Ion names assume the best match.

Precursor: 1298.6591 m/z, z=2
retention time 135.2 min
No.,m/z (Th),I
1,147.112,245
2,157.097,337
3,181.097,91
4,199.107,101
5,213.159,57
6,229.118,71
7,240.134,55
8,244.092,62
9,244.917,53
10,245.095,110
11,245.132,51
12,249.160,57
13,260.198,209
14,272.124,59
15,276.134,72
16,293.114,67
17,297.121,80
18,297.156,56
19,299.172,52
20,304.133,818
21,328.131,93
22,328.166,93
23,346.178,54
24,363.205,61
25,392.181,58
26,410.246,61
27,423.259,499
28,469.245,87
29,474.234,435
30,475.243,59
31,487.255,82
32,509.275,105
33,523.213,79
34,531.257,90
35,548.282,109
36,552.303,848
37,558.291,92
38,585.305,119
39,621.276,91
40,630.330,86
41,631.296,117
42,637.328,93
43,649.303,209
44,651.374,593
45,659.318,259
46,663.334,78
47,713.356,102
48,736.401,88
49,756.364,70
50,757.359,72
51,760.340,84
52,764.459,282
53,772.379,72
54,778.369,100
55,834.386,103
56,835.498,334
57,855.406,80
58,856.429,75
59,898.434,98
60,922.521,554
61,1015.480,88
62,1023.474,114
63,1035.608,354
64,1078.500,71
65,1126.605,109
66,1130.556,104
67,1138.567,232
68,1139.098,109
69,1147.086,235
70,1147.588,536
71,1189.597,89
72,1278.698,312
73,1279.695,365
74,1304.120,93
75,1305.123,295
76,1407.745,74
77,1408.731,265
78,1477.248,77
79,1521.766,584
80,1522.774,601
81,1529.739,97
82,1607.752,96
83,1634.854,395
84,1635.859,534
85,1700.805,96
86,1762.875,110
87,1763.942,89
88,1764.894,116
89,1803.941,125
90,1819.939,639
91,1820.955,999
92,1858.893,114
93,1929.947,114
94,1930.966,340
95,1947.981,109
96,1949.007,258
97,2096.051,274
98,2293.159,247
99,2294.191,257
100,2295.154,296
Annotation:
147.112,y1
260.198,y2
423.259,y3
552.303,y4
651.374,y5
764.459,y6
835.498,y7
922.521,y8
1035.608,y9
1278.698,y11
1407.745,y12
1521.766,y13
1634.854,y14
1819.939,y16
1947.981,y17
2293.159,y20
1147.086,y20++
157.097,b2
304.133,b3
649.303,b6
834.386,b8
1930.966,y17-NH3
1138.567,y20-NH3++
240.134,b3-CH4SO
585.305,b6-CH4SO
631.296,b6-H2O
760.340,b7-NH3
276.134,a3
181.097,int(PT-H2O)
199.107,int(PT)
213.159,int(LV)
229.118,int(VE)
244.092,int(NE)
245.095,int(M[+15.9949]P)
293.114,int(EY)
299.172,int(GQL)
328.166,int(PTF-H2O)
346.178,int(PTF)
392.181,int(VEY)
474.234,int(PTFQ)
531.257,int(PTFQG)
659.318,int(PTFQGQ)
1147.588,y20++ isotope
1279.695,y11 isotope
1522.774,y13 isotope
1635.859,y14 isotope
1820.955,y16 isotope
Ranking:
1) GVM[+15.9949]PTFQGQLNENELSALVEYIK - highly likely
Chemical formula: C115H182N28O38S
Precursor error: +5.6 ppm
Matched intensity: 70%
Bond coverage: 18 of 22
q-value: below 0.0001
Observed mass: 2595.304 Da
Order not fixed by the main ion series: G1-V2, P4-F6, N13-E14

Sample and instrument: Experimental condition: organism: Bdellovibrio bacteriovorus; material: cells; extract: whole cell extract; method: Q Exactive, HCD, 120 min gradient. The proteins underwent trypsin digestion. Acquired with HCD fragmentation.